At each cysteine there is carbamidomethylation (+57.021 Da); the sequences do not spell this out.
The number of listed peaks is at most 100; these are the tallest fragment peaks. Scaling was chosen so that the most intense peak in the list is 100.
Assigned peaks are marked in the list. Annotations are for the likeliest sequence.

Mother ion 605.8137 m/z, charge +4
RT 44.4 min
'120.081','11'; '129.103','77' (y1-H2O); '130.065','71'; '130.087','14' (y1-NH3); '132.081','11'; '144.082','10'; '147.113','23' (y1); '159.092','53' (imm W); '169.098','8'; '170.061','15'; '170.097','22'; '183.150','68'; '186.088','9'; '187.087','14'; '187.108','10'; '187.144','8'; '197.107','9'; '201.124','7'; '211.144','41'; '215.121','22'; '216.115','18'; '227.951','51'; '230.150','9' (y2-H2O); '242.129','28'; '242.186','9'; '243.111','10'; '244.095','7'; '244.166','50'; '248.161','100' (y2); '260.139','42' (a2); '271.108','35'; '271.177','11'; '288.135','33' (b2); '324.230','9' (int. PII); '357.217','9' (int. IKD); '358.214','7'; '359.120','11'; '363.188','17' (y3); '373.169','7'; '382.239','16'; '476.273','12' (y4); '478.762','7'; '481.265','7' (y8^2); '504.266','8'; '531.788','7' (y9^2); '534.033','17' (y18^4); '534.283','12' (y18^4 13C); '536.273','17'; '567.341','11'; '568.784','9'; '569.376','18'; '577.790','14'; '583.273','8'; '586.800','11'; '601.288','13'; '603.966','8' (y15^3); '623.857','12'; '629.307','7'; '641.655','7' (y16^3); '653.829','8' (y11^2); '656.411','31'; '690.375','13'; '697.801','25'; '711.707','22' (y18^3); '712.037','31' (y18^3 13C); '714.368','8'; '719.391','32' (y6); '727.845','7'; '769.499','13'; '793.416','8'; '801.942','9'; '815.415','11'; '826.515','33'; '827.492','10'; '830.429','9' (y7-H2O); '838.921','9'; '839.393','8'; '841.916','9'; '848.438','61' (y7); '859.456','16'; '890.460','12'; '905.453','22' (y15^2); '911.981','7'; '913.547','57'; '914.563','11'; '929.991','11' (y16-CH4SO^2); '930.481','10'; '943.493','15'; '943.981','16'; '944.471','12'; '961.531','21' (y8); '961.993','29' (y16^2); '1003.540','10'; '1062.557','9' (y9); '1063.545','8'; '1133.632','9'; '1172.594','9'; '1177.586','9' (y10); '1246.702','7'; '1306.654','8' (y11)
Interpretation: WTPIIKDIM[Oxidation]EDTIEDKLDTK
Conf.: 99%
Mods: oxidation on M9; Chemical formula: C107H174N24O37S; Calculated monoisotopic mass: 2419.2192 Da; Precursor mass error: +2.7 ppm; Intensity explained: 39%; Bonds covered: 13 of 19; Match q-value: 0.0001; Order not shown by the fragments: W1-T2, P3-I4, K6-M9, D15-K16

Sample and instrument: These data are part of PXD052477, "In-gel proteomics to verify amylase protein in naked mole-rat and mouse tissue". Species in the dataset: Mus musculus and Heterocephalus glaber. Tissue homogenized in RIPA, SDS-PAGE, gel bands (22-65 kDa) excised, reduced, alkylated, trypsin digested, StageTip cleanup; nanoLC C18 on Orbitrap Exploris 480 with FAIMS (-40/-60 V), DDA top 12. The digestion used trypsin. Acquisition: HCD on Orbitrap Exploris 480.